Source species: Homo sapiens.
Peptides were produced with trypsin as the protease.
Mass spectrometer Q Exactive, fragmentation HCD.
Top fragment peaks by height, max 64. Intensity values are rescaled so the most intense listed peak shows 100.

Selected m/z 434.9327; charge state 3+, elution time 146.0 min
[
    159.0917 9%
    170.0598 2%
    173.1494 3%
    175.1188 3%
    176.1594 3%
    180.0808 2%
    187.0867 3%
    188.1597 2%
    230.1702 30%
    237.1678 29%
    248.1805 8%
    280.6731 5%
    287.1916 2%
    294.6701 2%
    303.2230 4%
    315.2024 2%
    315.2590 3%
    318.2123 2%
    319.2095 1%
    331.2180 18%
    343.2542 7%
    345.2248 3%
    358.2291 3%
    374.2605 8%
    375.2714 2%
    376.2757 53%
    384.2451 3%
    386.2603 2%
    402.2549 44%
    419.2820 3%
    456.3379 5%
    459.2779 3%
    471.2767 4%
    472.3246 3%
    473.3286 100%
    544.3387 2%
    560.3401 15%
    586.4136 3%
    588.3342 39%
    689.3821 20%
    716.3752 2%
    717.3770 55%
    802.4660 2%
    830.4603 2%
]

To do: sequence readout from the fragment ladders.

From precursor m/z 434.9327 and charge 3+, the neutral mass comes to 1301.776 Da.

The y series is read from the C-terminus and starts from water plus a proton (19.018):
y1 376.2757: +357.2579 = K(+229.16)
y2 473.3286: +97.0529 = P
y3 586.4136: +113.0850 = L/I
The last y ion falls 716.37 short of MH+, which corresponds to residues left unassigned

The b ions, taken from the N-terminus, build up from a proton (1.007):
b1 331.2180: +330.2107 = T with the terminal +229.16
b2 402.2549: +71.0369 = A
b3 588.3342: +186.0793 = W
b4 717.3770: +129.0428 = E
b5 830.4603: +113.0833 = L/I
The gap from the last b ion to the whole peptide (MH+, less water) is 454.31, which corresponds to a gap that may be K(+229.16) + P (this step gives no order)

Answer: the peptide is [TMT6plex]-TAWELPK[TMT6plex], with calculated mass 1301.775 Da. Telling L from I takes more than these masses.

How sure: very strong
Fragment annotation:
376.2757 y1
473.3286 y2
237.1678 y2++
586.4136 y3
358.2291 y4++
331.2180 b1
402.2549 b2
588.3342 b3
717.3770 b4
830.4603 b5
384.2451 b2-H2O
303.2230 a1
374.2605 a2
560.3401 a3
689.3821 a4
802.4660 a5
159.0917 immonium W
230.1702 intact tag